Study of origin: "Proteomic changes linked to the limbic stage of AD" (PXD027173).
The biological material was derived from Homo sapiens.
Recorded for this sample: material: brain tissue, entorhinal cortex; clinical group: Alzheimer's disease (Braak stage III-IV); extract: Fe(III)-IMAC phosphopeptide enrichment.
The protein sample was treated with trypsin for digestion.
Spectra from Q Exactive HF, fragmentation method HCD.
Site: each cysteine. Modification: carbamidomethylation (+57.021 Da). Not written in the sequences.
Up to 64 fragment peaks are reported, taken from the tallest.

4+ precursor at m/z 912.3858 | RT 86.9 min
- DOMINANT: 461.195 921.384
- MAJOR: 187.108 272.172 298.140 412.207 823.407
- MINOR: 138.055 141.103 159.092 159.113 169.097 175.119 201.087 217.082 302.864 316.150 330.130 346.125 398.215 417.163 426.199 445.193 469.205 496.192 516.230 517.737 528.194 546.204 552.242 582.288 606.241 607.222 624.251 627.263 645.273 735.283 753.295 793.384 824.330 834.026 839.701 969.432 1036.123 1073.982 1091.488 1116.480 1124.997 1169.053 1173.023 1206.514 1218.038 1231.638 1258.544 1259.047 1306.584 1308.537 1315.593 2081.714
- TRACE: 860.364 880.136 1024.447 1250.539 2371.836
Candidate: VSEEAESQQQWDTSKGEQVS[Phospho]QNGLPAEQGS[Phospho]PR
Confidence in the match: high
Other candidates: none
Chemical formula: C143H226N44O64P2
Monoisotopic mass: 3645.5258 Da
Precursor mass error: -3.2 ppm
Explained intensity: 76%
Cleavages seen: 18 of 31
Taxon: Homo sapiens
Fragment matches: 159.092: imm W; 159.113: a2; 169.097: b2-H2O; 175.119: y1; 187.108: b2; 201.087: internal-EA; 217.082: internal-SE; 272.172: y2; 298.140: b3-H2O; 316.150: b3; 330.130: internal-EEA; 346.125: internal-SEE; 398.215: y4-H3PO4; 412.207: y8-H3PO4^2+; 417.163: internal-SEEA; 426.199: internal-PAEQ; 445.193: b4; 461.195: y8^2+; 496.192: y4; 516.230: b5; 517.737: y9^2+; 606.241: y5-H2O; 607.222: y5-NH3; 624.251: y5; 627.263: b6-H2O; 645.273: b6; 735.283: y6-H2O; 753.295: y6; 823.407: y8-H3PO4; 824.330: y7; 860.364: b8; 921.384: y8; 1024.447: b18^2+; 1073.982: b19^2+; 1091.488: y10; 1116.480: b10